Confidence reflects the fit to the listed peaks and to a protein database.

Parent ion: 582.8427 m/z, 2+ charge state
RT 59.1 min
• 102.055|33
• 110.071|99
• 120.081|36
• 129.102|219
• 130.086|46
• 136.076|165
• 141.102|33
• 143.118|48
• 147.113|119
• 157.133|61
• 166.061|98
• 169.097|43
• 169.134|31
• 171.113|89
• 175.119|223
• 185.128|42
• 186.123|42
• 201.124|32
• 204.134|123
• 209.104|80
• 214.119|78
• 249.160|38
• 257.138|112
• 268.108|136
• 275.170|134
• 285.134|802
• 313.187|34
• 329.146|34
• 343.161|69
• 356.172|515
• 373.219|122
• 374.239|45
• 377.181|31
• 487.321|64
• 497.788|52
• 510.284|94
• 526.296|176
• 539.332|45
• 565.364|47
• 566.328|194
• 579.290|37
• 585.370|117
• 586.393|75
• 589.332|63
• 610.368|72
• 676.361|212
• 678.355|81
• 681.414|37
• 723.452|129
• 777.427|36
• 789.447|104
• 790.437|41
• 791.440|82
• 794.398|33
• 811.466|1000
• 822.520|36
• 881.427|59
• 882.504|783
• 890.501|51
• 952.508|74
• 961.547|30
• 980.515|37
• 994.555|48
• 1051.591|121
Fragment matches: y1 at 147.113; y2 at 204.134; y3 at 275.170; y4 at 374.239; y5 at 487.321; y6 at 586.393; y7 at 723.452; y8 at 822.520; y10 at 994.555; y10++ at 497.788; y11 at 1051.591; y11++ at 526.296; b2 at 171.113; b4 at 343.161; b6 at 579.290; b7 at 678.355; b8 at 791.440; b9 at 890.501; b10 at 961.547; y1-H2O at 129.102; y1-NH3 at 130.086; y2-H2O at 186.123; a2 at 143.118; GGDV internal at 329.146; Imm-H at 110.071
Proposed peptides:
1) IGGDVHVLVAGK | 99%
Theoretical neutral mass: 1163.6663 Da
Matched intensity: 26%
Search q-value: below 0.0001
Residues whose order the peaks leave open: G3-D4
Likely interfering peptide: GGVYLSGGISQK, 2+, precursor 583.32. Ions: b3 at 214.119; b4 at 377.181; y6 at 589.332; y7 at 676.361; y8 at 789.447; y9 at 952.508

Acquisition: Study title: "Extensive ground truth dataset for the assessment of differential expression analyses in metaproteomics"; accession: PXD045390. Proteolysis: trypsin. Acquisition: HCD on Orbitrap Exploris 480.